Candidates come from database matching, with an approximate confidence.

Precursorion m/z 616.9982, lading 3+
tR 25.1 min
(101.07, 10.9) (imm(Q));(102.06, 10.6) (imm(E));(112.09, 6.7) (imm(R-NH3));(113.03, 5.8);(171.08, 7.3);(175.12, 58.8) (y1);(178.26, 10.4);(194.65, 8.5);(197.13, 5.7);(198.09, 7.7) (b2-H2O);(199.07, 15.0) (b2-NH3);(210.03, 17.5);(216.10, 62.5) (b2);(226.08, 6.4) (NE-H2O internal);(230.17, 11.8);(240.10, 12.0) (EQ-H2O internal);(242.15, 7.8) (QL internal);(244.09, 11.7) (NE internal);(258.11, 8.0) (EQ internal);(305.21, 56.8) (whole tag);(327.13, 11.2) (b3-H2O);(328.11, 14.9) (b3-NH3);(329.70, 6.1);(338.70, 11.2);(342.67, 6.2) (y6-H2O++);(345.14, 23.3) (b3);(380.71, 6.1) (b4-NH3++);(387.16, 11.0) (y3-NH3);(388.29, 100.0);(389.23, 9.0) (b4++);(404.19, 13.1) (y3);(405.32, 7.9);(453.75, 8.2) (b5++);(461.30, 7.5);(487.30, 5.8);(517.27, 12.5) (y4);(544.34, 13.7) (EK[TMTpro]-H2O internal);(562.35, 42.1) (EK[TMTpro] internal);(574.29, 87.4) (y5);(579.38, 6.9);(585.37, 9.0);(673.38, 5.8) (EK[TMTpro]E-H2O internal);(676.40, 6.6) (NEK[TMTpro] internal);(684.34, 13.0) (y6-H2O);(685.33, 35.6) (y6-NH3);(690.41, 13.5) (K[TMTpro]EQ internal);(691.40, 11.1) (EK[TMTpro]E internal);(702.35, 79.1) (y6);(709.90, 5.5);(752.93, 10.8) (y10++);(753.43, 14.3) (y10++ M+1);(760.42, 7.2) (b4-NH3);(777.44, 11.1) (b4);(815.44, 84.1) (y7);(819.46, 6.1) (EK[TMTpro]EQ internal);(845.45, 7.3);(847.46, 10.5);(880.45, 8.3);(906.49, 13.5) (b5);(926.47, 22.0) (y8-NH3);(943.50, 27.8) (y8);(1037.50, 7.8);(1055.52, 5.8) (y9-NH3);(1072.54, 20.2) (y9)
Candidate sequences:
- TNEK[TMTpro]EQLQGLNDR (high)
Calculated monoisotopic mass: 1847.9662 Da; Error: +3.6 ppm; Source protein: Alpha-internexin (Ina, P46660); Position in protein: 92-104; Organism: Mus musculus; Measured neutral mass: 1847.973 Da

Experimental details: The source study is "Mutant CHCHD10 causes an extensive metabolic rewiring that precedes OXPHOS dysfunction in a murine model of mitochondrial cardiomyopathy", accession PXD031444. Organism(s): Mus musculus. The sample: material: heart. The digest was prepared with trypsin. Measured on Orbitrap Fusion Lumos (HCD).